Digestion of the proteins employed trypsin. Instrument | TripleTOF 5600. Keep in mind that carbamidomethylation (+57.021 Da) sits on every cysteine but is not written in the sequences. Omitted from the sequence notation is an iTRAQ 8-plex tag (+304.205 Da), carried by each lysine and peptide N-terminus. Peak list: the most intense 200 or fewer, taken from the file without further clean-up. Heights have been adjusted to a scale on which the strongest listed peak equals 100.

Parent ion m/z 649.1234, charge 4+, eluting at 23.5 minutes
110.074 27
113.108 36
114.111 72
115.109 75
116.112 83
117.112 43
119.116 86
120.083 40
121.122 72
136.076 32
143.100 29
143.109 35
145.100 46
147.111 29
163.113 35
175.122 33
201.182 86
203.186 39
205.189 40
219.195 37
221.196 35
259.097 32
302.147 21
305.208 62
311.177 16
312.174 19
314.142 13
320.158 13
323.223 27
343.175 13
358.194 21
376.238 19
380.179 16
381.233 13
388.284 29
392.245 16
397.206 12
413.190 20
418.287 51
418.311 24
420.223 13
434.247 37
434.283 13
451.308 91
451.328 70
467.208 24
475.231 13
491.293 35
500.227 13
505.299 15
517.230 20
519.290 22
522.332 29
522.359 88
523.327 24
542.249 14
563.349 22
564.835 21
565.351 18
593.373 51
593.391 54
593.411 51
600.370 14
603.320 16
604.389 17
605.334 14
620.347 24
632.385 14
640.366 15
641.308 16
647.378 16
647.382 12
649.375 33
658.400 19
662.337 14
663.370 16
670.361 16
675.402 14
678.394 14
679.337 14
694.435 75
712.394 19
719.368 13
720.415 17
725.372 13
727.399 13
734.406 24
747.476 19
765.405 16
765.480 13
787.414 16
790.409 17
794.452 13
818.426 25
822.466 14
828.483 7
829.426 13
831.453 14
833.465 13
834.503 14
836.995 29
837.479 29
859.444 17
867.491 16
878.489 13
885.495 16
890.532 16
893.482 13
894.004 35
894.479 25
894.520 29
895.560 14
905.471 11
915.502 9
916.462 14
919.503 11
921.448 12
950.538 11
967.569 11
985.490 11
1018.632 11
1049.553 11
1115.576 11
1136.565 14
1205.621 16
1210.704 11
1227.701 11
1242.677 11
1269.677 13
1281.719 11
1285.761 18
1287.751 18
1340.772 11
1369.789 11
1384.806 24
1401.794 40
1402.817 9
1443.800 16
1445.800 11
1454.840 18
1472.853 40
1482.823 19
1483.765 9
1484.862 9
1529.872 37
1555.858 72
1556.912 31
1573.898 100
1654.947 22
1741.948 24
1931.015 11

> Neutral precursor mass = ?
It comes to 2592.464 Da, via (m/z − 1.00728) × 4.

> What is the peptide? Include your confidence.
LLESRPQVSSATVNLTAAK
Chance of being right: 0.99

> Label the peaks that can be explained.
- 1573.898: b(12)
- 522.359: y(2)
- 119.116: reporter
- 116.112: reporter
- 115.109: reporter
- 694.435: y(4)
- 114.111: reporter
- 121.122: reporter
- 1555.858: b(12)-H2O
- 451.328: y(1)
- 593.391: y(3)
- 117.112: reporter
- 1472.853: b(11)
- 1401.794: b(10)
- 113.108: reporter
- 894.004: b(14)^2+
- 836.995: b(13)^2+
- 837.479: y(14)-NH3^2+
- 1654.947: b(13)-H2O
- 564.835: b(7)^2+
- 1454.840: b(11)-H2O
- 885.495: b(14)-NH3^2+
- 950.538: b(15)^2+
- 967.569: y(16)^2+
- 1210.704: b(8)-NH3
- 828.483: b(13)-NH3^2+

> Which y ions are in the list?
y1, y2, y3, y4 and y16.

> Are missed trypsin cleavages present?
None were missed.

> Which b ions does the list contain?
b7, b10, b11, b12, b13, b14 and b15.